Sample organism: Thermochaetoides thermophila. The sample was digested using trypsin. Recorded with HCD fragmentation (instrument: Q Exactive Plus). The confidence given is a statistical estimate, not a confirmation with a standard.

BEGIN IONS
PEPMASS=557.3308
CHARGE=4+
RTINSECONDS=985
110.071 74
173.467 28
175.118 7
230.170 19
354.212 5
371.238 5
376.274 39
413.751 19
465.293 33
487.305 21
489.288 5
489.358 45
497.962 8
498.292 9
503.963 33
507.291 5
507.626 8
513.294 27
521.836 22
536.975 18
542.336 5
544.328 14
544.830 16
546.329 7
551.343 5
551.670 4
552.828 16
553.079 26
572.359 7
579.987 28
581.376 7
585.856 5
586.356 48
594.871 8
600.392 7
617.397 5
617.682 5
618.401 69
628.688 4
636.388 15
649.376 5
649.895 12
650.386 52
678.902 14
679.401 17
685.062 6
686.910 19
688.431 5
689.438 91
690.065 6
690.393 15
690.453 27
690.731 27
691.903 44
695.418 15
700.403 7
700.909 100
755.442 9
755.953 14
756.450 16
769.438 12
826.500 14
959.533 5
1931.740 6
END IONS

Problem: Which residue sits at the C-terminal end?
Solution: Lysine, K.

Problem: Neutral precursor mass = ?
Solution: It comes to 2225.294 Da, via (m/z − 1.00728) × 4.

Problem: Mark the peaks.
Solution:
376.274,y1
489.358,y2
618.401,y3
689.438,y4
826.500,y5
413.751,y5^2+
628.688,y12^3+
465.293,b4^2+
521.836,b5^2+
586.356,b6^2+
650.386,b7^2+
700.909,b8^2+
769.438,b9^2+
513.294,b9^3+
536.975,b10^3+
579.987,b11^3+
617.682,b12^3+
600.392,y3-H2O
691.903,b8-H2O^2+
552.828,parent-H2O^4+
553.079,parent-NH3^4+
110.071,immonium H
230.170,tag ion

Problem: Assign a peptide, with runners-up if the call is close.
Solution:
  (+229.16)-LNK(+229.16)DLEQTHAEIK(+229.16) - high, 99%